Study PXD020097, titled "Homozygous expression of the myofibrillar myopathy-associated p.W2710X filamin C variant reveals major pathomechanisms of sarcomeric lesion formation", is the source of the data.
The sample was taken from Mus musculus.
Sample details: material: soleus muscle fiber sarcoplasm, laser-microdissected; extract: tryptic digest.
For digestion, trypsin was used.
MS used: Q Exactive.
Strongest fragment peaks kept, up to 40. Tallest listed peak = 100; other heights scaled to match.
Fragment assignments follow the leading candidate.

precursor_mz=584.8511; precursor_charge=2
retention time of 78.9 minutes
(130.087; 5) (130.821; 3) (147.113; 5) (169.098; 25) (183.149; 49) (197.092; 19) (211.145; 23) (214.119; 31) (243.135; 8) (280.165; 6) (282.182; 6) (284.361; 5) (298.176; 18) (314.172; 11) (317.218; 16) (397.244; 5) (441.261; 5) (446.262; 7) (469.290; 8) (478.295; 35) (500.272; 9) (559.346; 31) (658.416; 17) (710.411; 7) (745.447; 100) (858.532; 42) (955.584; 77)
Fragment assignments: y1 at 147.113; y3 at 317.218; y4 at 446.262; y5 at 559.346; y6 at 658.416; y7 at 745.447; y8 at 858.532; y9 at 955.584; y9^2 at 478.295; b2 at 214.119; y1-NH3 at 130.087; y9-H2O^2 at 469.290; b2-NH3 at 197.092; int(PL-CO) at 183.149; int(PL) at 211.145; int(LE) at 243.135; int(PLS-H2O) at 280.165; int(PLS) at 298.176; int(LEA) at 314.172; int(PLSV) at 397.244
Peptide candidates:
- VNPLSVLEAVK, 99%
PTMs: none | Formula: C53H93N13O16 | Theoretical neutral mass: 1167.6863 Da | Mass error: +1.1 ppm | Bonds covered: 8 of 10 | Organism: Mus musculus